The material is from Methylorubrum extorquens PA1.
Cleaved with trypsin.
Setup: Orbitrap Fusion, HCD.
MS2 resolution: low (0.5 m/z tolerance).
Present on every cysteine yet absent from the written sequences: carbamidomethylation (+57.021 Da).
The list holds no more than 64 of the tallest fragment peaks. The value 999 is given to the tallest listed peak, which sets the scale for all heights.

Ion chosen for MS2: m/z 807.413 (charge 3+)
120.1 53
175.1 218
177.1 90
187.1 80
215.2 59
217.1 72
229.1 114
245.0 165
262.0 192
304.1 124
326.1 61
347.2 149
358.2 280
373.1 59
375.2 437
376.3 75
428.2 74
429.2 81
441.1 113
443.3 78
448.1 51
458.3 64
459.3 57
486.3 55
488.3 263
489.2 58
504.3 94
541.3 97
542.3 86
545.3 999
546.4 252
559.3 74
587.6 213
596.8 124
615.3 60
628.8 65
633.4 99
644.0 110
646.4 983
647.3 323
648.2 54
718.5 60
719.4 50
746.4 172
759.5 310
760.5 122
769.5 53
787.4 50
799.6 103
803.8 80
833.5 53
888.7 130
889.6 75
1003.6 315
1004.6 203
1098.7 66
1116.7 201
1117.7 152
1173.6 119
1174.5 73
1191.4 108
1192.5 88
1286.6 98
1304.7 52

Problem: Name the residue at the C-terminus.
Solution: Arginine, R.

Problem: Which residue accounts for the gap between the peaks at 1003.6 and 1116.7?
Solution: With a residue mass of 113.1, leucine or isoleucine (L/I) matches the gap of 113.1.

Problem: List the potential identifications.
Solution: GFGLEEISEQTILDELTGIAER
How sure: 99%

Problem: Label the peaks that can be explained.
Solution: 545.3 -> y5, 646.4 -> y6, 375.2 -> y3 or b4, 647.3 -> y6 13C, 1003.6 -> y9, 759.5 -> y7, 358.2 -> y3-NH3 or b4-NH3, 488.3 -> y4, 546.4 -> y5 13C, 175.1 -> y1, 1004.6 -> y9 13C, 1116.7 -> y10, 262.0 -> b3, 746.4 -> b7, 245.0 -> y4++ or b3-NH3, 1117.7 -> y10 13C, 347.2 -> a4, 304.1 -> y2, 760.5 -> y7 13C, 644.0 -> b12-H2O++, 1191.4 -> b11, 633.4 -> b6, 1286.6 -> b12-H2O, 504.3 -> b5, 177.1 -> a2, 1192.5 -> b11 13C, 187.1 -> b2-H2O, 1098.7 -> y10-H2O, 718.5 -> a7, 489.2 -> y4 13C, 486.3 -> b5-H2O, 833.5 -> b8, 120.1 -> immonium F, 1304.7 -> b12

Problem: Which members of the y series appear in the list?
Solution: y1, y2, y4, y5, y6, y7, y9 and y10.

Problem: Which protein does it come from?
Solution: Adenylosuccinate synthetase (purA, B7L289), residues 175 to 196.

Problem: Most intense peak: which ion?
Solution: Ion y5 is the peak at m/z 545.3: the last 5 residues (GIAER), charge 1+.